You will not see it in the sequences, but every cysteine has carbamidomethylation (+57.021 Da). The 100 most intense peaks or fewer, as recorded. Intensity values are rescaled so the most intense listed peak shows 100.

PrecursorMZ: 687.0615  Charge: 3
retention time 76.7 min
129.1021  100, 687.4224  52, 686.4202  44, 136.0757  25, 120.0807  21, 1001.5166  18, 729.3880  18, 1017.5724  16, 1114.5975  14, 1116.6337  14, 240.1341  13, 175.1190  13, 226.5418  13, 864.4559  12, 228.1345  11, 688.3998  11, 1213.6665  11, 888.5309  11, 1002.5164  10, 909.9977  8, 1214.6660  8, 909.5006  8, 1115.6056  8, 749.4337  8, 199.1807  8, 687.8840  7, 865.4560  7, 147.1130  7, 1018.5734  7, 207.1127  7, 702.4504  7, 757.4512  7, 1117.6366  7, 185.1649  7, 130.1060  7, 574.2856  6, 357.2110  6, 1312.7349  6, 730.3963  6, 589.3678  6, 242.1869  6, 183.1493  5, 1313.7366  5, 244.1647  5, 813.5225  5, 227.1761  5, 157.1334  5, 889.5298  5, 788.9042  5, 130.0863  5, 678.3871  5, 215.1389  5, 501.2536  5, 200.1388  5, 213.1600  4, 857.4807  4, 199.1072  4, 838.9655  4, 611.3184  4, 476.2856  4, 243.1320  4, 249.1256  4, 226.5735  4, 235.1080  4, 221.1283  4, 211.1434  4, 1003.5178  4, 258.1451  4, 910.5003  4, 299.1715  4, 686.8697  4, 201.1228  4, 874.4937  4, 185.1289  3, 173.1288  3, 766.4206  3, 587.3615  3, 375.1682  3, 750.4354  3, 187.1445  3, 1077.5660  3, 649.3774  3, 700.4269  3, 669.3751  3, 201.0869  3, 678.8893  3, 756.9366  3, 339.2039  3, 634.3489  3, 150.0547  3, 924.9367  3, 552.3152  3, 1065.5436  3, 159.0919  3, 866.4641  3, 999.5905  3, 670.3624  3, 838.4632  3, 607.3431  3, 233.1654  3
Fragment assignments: 175.1190 -> y1 | 749.4337 -> y7 | 864.4559 -> y8 | 1001.5166 -> y9 | 501.2536 -> y9²⁺ | 1114.5975 -> y10 | 1213.6665 -> y11 | 607.3431 -> y11²⁺ | 1312.7349 -> y12 | 756.9366 -> y14²⁺ | 838.4632 -> y15²⁺ | 909.5006 -> y17²⁺ | 242.1869 -> b2 | 634.3489 -> b6 | 589.3678 -> b11-H2O²⁺ | 120.0807 -> imm(F) | 136.0757 -> imm(Y) | 750.4354 -> y7+i | 838.9655 -> y15²⁺+i | 865.4560 -> y8+i | 866.4641 -> y8+2i | 909.9977 -> y17²⁺+i | 910.5003 -> y17²⁺+2i | 1002.5164 -> y9+i | 1003.5178 -> y9+2i | 1115.6056 -> y10+i | 1214.6660 -> y11+i | 1313.7366 -> y12+i
Putative peptide: IKAAYSIVVLHDTFLAAAR - high, 99%
Theoretical neutral mass: 2058.1626 Da
Bonds covered: 11 of 18
Taxon: Fervidobacterium pennivorans
Residues whose order the peaks leave open: I1-K2, T13-A18

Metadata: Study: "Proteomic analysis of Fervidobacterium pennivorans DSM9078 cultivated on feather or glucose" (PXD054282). Sample organism: Fervidobacterium pennivorans DSM 9078. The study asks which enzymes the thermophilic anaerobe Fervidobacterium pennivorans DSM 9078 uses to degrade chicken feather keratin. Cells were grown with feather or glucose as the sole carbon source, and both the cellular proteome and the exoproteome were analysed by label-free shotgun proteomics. Experimental condition: strain: DSM 9078; genome: CP003260. Proteins were cut into peptides with trypsin. The data come from Orbitrap Exploris 480.